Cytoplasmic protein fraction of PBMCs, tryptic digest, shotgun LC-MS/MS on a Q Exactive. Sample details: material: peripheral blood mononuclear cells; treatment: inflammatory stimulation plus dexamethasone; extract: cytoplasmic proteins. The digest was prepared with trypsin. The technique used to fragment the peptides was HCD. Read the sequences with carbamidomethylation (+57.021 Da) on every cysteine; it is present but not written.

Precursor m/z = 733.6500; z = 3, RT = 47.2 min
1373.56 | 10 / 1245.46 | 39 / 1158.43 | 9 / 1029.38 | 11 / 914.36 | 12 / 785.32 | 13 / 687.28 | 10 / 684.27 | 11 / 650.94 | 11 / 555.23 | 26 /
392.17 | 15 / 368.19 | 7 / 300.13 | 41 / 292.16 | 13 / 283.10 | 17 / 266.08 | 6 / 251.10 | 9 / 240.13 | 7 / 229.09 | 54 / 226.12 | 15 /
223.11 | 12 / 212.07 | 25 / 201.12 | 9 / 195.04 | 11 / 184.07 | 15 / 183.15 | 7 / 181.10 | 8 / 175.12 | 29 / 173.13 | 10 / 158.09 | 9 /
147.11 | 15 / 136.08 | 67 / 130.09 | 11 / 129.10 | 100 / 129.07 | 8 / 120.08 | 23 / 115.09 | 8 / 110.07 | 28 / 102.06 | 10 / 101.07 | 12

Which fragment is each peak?
175.12: y1 +R
392.17: y3 +GC
555.23: y4 +Y
684.27: y5 +E
785.32: y6 +T
914.36: y7 +E
1158.43: y9 +ED
1245.46: y10 +S
1373.56: y11 +K
687.28: y11^2
229.09: b2 +NN
300.13: b3 +A
158.09: y1-17
212.07: b2-17
283.10: b3-17
173.13: internal LS-28
201.12: internal LS
223.11: internal SY-28
251.10: internal SY
292.16: internal YK
102.06: imm E
136.08: imm Y

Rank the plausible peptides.
NNALSYYKSEDETEYGCR (prob. 99%)

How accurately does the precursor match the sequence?
The deviation from the calculated m/z of 733.6480 is +2.7 ppm.

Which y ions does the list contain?
y1, y3, y4, y5, y6, y7, y9, y10 and y11.

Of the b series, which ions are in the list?
b2 and b3.

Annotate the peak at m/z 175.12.
The identity of the m/z 175.12 peak is y1: the last residue (R), charge 1+.